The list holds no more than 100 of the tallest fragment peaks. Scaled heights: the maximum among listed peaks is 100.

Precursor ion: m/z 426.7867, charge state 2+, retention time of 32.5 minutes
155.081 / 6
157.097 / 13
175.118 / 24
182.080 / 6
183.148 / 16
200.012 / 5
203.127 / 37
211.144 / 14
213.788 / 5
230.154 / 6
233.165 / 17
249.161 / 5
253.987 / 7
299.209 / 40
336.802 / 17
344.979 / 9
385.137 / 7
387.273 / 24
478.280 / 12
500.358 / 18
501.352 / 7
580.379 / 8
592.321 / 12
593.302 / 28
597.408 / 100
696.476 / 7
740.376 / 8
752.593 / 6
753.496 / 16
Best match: VGVPLLVR
Estimated confidence: high, 99%
Other possibilities: -
PTMs: none | Precursor error: -0.5 ppm | Neutral mass: 851.559 Da | Order not fixed by the main ion series: L6-V7
Peak identities:
597.408	y5
299.209	y5(2+)
175.118	y1
387.273	y3
500.358	y4
753.496	y7
183.148	int(PL-CO)
211.144	int(PL)
157.097	b2
580.379	y5-NH3
696.476	y6

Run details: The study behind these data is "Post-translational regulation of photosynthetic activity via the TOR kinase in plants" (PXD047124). organism=Nicotiana benthamiana. The sample: material: leaf; treatment: biotin labelling; time: 30 min; extract: streptavidin enrichment of biotinylated proteins. Digestion was done with trypsin. Run on Q Exactive, fragmented with HCD.